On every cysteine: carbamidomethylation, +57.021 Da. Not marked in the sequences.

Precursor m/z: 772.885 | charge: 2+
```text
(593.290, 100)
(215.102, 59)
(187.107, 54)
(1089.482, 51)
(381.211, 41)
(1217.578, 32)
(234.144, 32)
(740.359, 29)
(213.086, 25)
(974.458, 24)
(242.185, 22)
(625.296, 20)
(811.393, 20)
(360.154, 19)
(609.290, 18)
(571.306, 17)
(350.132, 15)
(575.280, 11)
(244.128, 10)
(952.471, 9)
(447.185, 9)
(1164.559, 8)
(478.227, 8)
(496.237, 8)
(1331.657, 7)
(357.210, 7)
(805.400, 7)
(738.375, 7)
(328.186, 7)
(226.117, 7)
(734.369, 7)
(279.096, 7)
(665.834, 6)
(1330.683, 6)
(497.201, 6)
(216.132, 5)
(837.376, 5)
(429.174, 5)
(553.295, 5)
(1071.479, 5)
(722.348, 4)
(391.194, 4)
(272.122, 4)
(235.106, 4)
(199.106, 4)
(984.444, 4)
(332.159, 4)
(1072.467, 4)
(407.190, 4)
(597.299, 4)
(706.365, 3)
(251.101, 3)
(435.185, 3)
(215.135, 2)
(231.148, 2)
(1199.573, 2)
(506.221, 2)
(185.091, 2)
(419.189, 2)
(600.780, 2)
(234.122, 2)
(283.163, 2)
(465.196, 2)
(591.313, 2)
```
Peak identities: 234.14: y2; 381.21: y3; 496.24: y4; 593.29: y5; 740.36: y6; 1217.58: y10; 609.29: y10^2+; 665.83: y11^2+; 215.10: b2; 328.19: b3; 805.40: b7; 952.47: b8; 1164.56: b10; 216.13: y2-H2O; 478.23: y4-H2O; 575.28: y5-H2O; 722.35: y6-H2O; 1199.57: y10-H2O; 600.78: y10-NH3^2+; 706.37: y12-H2O^2+; 187.11: a2; 185.09: internal PD-CO; 213.09: internal PD; 235.11: internal FS; 251.10: internal DY-CO; 279.10: internal DY; 350.13: internal ADY; 360.15: internal FPD; 407.19: internal DYK; 447.19: internal PDFS
Putative peptide: DVIADYKFPDFSK
How sure: 0.99
Lower-ranked matches: none
Molecular formula: C73H105N15O22
Calculated monoisotopic mass: 1543.7559 Da
Matched intensity: 66%
Bond coverage: 7 of 12
Precursor neutral mass: 1543.755 Da

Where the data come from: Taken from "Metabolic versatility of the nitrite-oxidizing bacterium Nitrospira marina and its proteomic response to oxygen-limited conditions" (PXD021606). The sample under study is from Nitrospira marina Nb-295. Sample conditions: strain: Nb-295; material: cells. The peptides come from proteins digested with trypsin. MS used: Q Exactive.